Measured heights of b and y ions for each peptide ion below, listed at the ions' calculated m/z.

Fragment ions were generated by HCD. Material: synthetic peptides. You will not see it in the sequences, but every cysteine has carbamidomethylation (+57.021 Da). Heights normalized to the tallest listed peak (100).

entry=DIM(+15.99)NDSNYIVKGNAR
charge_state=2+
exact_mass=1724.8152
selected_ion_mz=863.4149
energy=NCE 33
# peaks
175.119 : 15 <y1>;
229.118 : 15 <b2>;
246.156 : 9 <y2>;
376.154 : 27 <b3>;
417.220 : 100 <y4>;
545.315 : 87 <y5>;
561.307 : 8 <y10(2+)>;
644.384 : 77 <y6>;
675.842 : 8 <y12(2+)>;
749.359 : 35 <y13(2+)>;
757.468 : 49 <y7>;
920.531 : 48 <y8>;
969.362 : 9 <b8>;
1034.574 : 33 <y9>;
1121.606 : 62 <y10>;
1236.633 : 29 <y11>;
1350.676 : 35 <y12>

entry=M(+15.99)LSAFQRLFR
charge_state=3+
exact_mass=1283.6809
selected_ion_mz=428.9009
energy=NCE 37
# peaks
175.119 : 60 <y1>;
261.127 : 7 <b2>;
296.190 : 7 <y4(2+)>;
322.187 : 24 <y2>;
360.219 : 19 <y5(2+)>;
433.753 : 39 <y6(2+)>;
435.271 : 32 <y3>;
469.272 : 36 <y7(2+)>;
512.788 : 100 <y8(2+)>;
569.330 : 20 <y9(2+)>;
719.431 : 2 <y5>;
866.500 : 6 <y6>

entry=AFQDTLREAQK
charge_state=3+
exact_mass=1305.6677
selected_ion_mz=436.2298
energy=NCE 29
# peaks
147.113 : 16 <y1>;
219.113 : 13 <b2>;
275.171 : 2 <y2>;
346.208 : 2 <y3>;
347.171 : 1 <b3>;
372.722 : 1 <y6(2+)>;
423.246 : 10 <y7(2+)>;
475.251 : 2 <y4>;
480.759 : 28 <y8(2+)>;
544.788 : 100 <y9(2+)>;
580.788 : 2 <b10(2+)>;
618.323 : 30 <y10(2+)>;
631.352 : 2 <y5>;
832.431 : 1 <b7>;
845.484 : 4 <y7>;
960.511 : 3 <y8>;
961.474 : 2 <b8>

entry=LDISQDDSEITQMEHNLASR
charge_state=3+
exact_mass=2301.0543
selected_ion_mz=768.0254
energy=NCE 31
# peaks
175.119 : 30 <y1>;
229.118 : 69 <b2>;
262.151 : 13 <y2>;
333.188 : 16 <y3>;
342.202 : 12 <b3>;
429.234 : 14 <b4>;
446.272 : 7 <y4>;
557.293 : 9 <b5>;
560.315 : 29 <y5>;
593.785 : 27 <y10(2+)>;
650.327 : 20 <y11(2+)>;
697.374 : 34 <y6>;
714.849 : 14 <y12(2+)>;
758.365 : 39 <y13(2+)>;
815.878 : 31 <y14(2+)>;
826.417 : 33 <y7>;
873.392 : 75 <y15(2+)>;
928.902 : 37 <b16(2+)>;
937.421 : 32 <y16(2+)>;
957.457 : 43 <y8>;
980.937 : 100 <y17(2+)>;
1037.479 : 21 <y18(2+)>;
1085.516 : 33 <y9>;
1094.992 : 12 <y19(2+)>;
1186.563 : 76 <y10>;
1299.647 : 28 <y11>;
1428.690 : 7 <y12>

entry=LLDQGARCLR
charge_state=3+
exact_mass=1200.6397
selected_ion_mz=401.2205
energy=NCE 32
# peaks
175.119 : 24 <y1>;
227.175 : 6 <b2>;
288.203 : 2 <y2>;
366.700 : 5 <y6(2+)>;
430.730 : 73 <y7(2+)>;
448.234 : 4 <y3>;
488.243 : 97 <y8(2+)>;
544.785 : 100 <y9(2+)>